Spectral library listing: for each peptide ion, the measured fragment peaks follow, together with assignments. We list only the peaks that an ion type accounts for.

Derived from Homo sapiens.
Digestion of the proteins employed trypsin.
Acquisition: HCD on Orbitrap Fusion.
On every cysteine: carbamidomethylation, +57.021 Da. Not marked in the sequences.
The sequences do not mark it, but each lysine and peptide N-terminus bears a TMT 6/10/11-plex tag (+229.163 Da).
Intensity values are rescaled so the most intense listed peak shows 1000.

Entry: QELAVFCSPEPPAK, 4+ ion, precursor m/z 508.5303
120.080:680 [immonium F], 133.043:143 [immonium C(cam)], 157.097:66 [SP-CO internal], 185.092:116 [SP internal], 199.107:131 [PE-CO internal], 227.102:242 [PE internal], 230.170:217 [intact tag], 272.686:578 [y3++],
296.122:72 [SPE-H2O internal], 314.135:77 [SPE internal], 321.212:884 [y4++], 358.227:240 [b1], 376.275:381 [y1], 395.136:49 [FCS internal], 447.312:416 [y2], 459.277:118 [a2],
487.270:713 [b2], 544.364:947 [y3], 572.357:100 [a3], 600.354:516 [b3], 641.415:646 [y4], 671.390:1000 [b4], 752.448:60 [b5-H2O], 770.459:550 [b5],
867.511:61 [y6], 917.523:134 [b6]
Estimated probability: 99%

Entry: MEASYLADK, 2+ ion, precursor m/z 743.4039
136.075:343 [immonium Y], 230.169:1000 [intact tag], 333.215:110 [a1], 361.209:169 [b1], 376.275:542 [y1], 462.256:75 [a2], 490.252:254 [b2], 561.284:130 [b3],
562.341:158 [y3], 648.320:228 [b4], 675.422:102 [y4], 783.392:92 [a5], 793.376:67 [b5-H2O], 811.382:207 [b5], 924.468:179 [b6], 925.507:117 [y6],
995.503:91 [b7], 996.554:116 [y7], 1110.529:204 [b8], 1125.593:81 [y8]
Estimated probability: 99%